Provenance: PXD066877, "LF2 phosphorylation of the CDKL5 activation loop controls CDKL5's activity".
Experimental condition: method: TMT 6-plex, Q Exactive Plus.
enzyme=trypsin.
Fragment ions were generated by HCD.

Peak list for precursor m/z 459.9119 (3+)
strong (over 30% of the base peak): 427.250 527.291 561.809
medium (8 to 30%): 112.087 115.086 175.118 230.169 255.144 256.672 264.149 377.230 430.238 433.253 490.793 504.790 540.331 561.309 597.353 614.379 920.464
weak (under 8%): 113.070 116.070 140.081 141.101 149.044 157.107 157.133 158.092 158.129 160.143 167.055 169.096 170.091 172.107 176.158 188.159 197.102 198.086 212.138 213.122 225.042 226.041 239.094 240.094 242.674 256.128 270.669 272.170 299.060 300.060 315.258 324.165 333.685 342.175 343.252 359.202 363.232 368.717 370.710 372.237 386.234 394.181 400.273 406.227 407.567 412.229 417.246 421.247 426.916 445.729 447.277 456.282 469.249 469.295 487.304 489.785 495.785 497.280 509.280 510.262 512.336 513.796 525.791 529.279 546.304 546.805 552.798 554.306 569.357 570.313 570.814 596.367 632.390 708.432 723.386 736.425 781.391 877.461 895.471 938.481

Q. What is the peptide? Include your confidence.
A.
* [TMT6plex]-IGS[Phospho]AGRPASPR, probability 99%

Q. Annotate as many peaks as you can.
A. y1 = 175.118, y2 = 272.170, y3 = 359.202, y4 = 430.238, y5 = 527.291, y5^2+ = 264.149, y7^2+ = 370.710, y8^2+ = 406.227, b1 = 343.252, b2 = 400.273, b8^2+ = 510.262, y1-18 = 157.107, y1-17 = 158.092, y2-17 = 255.144, y3-17 = 342.175, y4-18 = 412.229, y5-18 = 509.280, y6-17^2+ = 333.685, y7-17 = 723.386, y10-98^2+ = 469.249, b3-98 = 469.295, b4-98 = 540.331, b5-98 = 597.353, b6-98^2+ = 377.230, b9-98^2+ = 504.790, a1 = 315.258, prec-98^3+ = 427.250, int. PA-28 = 141.101, int. PA = 169.096, int. PAS = 256.128, R-17 immonium = 112.087, whole tag = 230.169

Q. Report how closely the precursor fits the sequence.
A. Error in ppm: +0.7 (calculated m/z 459.9116).

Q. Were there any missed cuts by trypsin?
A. Zero.